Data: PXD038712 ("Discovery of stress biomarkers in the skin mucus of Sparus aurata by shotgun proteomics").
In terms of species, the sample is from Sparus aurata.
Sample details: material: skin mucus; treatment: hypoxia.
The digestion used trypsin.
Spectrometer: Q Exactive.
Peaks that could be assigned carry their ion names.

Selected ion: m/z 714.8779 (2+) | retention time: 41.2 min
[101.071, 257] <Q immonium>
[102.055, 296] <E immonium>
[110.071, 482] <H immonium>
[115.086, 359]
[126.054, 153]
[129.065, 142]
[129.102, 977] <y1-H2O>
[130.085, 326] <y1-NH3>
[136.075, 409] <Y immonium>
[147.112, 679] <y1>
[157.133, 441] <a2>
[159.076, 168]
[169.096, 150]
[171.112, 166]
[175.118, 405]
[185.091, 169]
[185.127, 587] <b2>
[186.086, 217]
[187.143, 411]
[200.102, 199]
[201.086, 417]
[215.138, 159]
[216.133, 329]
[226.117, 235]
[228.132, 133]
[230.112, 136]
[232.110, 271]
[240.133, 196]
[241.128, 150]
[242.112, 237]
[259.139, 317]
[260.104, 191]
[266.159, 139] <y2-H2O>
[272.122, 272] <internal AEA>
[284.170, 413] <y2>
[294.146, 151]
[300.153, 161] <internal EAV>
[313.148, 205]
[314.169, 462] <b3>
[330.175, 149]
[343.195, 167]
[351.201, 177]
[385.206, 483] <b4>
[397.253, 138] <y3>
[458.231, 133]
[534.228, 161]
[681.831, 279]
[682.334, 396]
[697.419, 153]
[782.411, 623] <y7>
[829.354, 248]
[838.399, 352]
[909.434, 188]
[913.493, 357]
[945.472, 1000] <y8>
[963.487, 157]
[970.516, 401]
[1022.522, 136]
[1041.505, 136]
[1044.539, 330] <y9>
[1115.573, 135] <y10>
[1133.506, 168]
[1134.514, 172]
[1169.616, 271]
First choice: LAEAVYGQAEIHK
Probability: 0.99
Next best: none
Molecular formula: C64H101N17O20; Monoisotopic mass: 1427.7409 Da; Precursor mass error: +0.3 ppm; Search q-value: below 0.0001; Protein: G3BP stress granule assembly factor 2b (G3BP2, A0A671WR87); Residues: 51-63; Residues whose order the peaks leave open: L1-A2, G7-E10